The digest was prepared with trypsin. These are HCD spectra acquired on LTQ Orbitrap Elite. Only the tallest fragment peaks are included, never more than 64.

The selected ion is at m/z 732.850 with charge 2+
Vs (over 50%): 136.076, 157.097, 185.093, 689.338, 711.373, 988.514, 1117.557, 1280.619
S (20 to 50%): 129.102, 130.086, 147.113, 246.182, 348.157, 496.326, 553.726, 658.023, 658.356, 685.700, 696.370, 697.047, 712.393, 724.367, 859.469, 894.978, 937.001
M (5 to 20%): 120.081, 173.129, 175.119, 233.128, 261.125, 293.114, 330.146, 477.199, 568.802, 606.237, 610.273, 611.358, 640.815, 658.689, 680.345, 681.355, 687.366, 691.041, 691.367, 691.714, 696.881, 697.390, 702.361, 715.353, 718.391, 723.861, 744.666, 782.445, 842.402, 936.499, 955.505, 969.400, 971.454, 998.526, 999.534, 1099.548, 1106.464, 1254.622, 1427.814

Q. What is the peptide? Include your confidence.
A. SPYQ[Deamidated]EFTDHLVK (0.99)

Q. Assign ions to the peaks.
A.
ion	m/z
immonium F	120.081
y1-H2O+	129.102
y1-NH3+	130.086
immonium Y	136.076
y1+	147.113
a2+	157.097
b2+	185.093
int. PY-CO	233.128
y2+	246.182
int. PY	261.125
int. YQ[Deamidated]	293.114
b3-H2O+	330.146
b3+	348.157
b4+	477.199
y4+	496.326
b9++	553.726
b5+	606.237
b10++	610.273
y5+	611.358
y10++	640.815
y11++	689.338
y6+	712.393
y7+	859.469
y8+	988.514
y9-H2O+	1099.548
y9+	1117.557
y10+	1280.619

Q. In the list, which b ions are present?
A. b2, b3, b4, b5, b9 and b10.

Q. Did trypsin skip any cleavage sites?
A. No, none.

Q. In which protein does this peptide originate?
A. Small ribosomal subunit protein uS5 (RPS2, P15880), residues 264 to 275.